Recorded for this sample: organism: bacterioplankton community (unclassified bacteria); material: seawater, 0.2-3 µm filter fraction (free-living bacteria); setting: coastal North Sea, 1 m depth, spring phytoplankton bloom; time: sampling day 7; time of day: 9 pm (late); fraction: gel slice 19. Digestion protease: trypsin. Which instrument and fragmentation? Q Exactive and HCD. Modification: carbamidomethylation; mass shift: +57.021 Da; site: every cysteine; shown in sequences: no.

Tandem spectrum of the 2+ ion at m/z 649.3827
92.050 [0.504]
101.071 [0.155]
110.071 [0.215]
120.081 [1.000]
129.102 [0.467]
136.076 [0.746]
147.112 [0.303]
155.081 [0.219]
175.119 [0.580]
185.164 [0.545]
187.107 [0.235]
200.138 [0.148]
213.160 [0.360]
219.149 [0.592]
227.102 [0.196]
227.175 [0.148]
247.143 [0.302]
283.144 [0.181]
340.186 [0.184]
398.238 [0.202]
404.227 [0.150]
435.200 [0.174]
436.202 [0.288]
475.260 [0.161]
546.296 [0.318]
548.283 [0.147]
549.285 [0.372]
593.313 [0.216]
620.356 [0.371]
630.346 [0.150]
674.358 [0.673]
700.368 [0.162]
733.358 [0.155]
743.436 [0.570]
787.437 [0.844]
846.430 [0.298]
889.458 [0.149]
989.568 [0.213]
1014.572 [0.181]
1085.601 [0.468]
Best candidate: LVANLLQAAGATR (high)
PTMs: none | Chemical formula: C56H100N18O17 | Calculated monoisotopic mass: 1296.7514 Da | Mass error: -0.4 ppm | Share of listed intensity explained: 35% | Bond coverage: 9 of 12 | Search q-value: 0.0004 | Precursor neutral mass: 1296.751 Da | Stretches of unproven order: L1-V2, G10-T12
Peak labels: 101.071 -> immonium Q, 175.119 -> y_1, 185.164 -> a_2, 213.160 -> b_2, 398.238 -> b_4, 404.227 -> y_4, 475.260 -> y_5, 546.296 -> y_6, 674.358 -> y_7, 787.437 -> y_8, 1014.572 -> y_10, 1085.601 -> y_11